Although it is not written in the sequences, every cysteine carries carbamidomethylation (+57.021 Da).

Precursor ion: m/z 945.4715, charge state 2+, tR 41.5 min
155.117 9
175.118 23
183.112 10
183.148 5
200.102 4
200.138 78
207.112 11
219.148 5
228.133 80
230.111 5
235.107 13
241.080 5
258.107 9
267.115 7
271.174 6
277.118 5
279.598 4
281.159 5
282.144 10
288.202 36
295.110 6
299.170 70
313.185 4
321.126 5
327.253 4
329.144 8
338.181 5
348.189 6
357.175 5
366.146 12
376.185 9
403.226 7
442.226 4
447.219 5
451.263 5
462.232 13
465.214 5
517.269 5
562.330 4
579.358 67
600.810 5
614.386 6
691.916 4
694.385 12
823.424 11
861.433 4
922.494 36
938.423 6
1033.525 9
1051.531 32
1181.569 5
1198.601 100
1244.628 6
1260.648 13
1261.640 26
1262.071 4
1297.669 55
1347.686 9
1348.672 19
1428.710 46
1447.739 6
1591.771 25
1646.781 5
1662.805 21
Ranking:
- NIAYMVFEVEDKLYR - 0.99
Modified residues: none; Chemical formula: C87H132N20O25S; Monoisotopic mass: 1888.9393 Da; Cleavages seen: 13 of 14; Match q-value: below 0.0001; Protein: ATP-dependent DNA helicase RecQ (Fjoh_0137, A5FNN6); Position in protein: 203-217; Taxon: Flavobacterium johnsoniae; Neutral mass: 1888.928 Da; Order not shown by the fragments: N1-I2
Interpreted peaks: 175.118 [y1], 200.138 [a2], 207.112 [int AY-CO], 228.133 [b2], 235.107 [int AY], 267.115 [int YM-CO], 271.174 [a3], 277.118 [int FE], 281.159 [b3-H2O], 282.144 [b3-NH3], 295.110 [int YM], 299.170 [b3], 338.181 [y2], 348.189 [int IAY], 366.146 [int AYM], 376.185 [int VFE], 451.263 [y3], 462.232 [b4], 465.214 [int AYMV], 517.269 [y8-H2O(2+)], 562.330 [y4-NH3], 579.358 [y4], 694.385 [y5], 823.424 [y6], 922.494 [y7], 1033.525 [y8-H2O], 1051.531 [y8], 1181.569 [y9-NH3], 1198.601 [y9], 1297.669 [y10], 1428.710 [y11], 1591.771 [y12], 1662.805 [y13]
Probable second peptide in the scan: IAQEVSPLLSEFGNDIR, 2+, precursor 944.49. Ions: 288.202 [y2], 313.185 [b3], 403.226 [y3], 442.226 [b4], 1260.648 [y11], 1347.686 [y12]

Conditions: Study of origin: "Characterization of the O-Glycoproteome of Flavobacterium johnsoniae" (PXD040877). Sample organism: Flavobacterium johnsoniae UW101. Conditions of this sample: strain: UW101; material: soluble fraction; extract: SDS-PAGE gel bands, trypsin digest. The proteins had been digested by trypsin. The data come from Orbitrap Fusion Lumos.